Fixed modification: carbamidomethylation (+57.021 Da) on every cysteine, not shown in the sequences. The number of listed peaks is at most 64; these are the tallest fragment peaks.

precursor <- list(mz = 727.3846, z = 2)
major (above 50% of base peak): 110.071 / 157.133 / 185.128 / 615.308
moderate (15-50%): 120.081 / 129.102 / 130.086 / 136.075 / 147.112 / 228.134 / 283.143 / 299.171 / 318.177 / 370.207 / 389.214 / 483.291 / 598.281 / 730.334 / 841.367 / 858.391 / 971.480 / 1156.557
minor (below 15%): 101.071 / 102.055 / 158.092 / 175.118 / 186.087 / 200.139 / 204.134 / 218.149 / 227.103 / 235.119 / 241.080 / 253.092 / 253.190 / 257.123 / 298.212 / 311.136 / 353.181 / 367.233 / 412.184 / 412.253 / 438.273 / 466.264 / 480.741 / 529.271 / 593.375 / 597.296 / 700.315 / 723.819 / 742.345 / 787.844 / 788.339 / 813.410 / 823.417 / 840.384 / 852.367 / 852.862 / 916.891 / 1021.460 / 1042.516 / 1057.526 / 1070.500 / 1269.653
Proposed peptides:
1) AIINAIQDPEANGK (99%)
Molecular formula: C62H104N18O22
Calculated mass: 1452.7573 Da
Precursor mass error: -1.8 ppm
Bond coverage: 11 of 13
Protein's organism: Danio rerio
Precursor neutral mass: 1452.755 Da
Residues the ladder does not order: A1-I2, P9-E10
Explained peaks:
Q immonium 101.071
E immonium 102.055
y1-H2O 129.102
y1-NH3 130.086
y1 147.112
a2 157.133
internal NA-CO 158.092
b2 185.128
internal NA 186.087
internal IN-CO 200.139
y2 204.134
internal PE 227.103
internal IN 228.134
b3 298.212
internal INA 299.171
y3 318.177
y4 389.214
internal PEAN 412.184
b4 412.253
b5-NH3 466.264
b5 483.291
y6-H2O 597.296
y6-NH3 598.281
y6 615.308
y7 730.334
y8-H2O 840.384
y8-NH3 841.367
y8 858.391
y9 971.480
y10 1042.516
y11 1156.557

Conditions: Species sampled: Danio rerio. The sample: material: whole brain homogenate. The digesting enzyme was trypsin. Instrument | Q Exactive.